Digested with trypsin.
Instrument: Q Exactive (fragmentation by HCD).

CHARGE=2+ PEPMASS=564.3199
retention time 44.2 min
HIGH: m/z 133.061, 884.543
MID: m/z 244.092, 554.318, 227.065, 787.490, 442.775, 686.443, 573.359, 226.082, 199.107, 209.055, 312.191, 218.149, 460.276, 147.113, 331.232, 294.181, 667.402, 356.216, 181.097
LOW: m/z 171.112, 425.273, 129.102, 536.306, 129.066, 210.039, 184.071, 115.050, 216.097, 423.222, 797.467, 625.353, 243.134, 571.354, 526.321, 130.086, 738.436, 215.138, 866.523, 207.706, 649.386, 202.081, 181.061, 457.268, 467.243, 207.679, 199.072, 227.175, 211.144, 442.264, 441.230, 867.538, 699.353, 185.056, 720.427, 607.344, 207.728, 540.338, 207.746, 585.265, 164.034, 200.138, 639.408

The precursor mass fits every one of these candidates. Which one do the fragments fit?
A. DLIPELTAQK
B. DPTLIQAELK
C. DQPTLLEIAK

Selected: C, DQPTLLEIAK.

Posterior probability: 99%
Fragment ions: y1-H2O+ 129.102 | y1-NH3+ 130.086 | y1+ 147.113 | int. PT-CO 171.112 | int. PT-H2O 181.097 | int. PT 199.107 | y2-H2O+ 200.138 | int. TL 215.138 | a2+ 216.097 | y2+ 218.149 | b2-H2O+ 226.082 | b2-NH3+ 227.065 | int. LL 227.175 | int. LE 243.134 | b2+ 244.092 | int. PTL-H2O 294.181 | int. PTL 312.191 | y3+ 331.232 | int. LLE 356.216 | int. PTLL 425.273 | y4-H2O+ 442.264 | y8++ 442.775 | int. TLLE 457.268 | y4+ 460.276 | int. PTLLE 554.318 | y5+ 573.359 | int. PTLLEI 667.402 | y6+ 686.443 | y7+ 787.490 | y8+ 884.543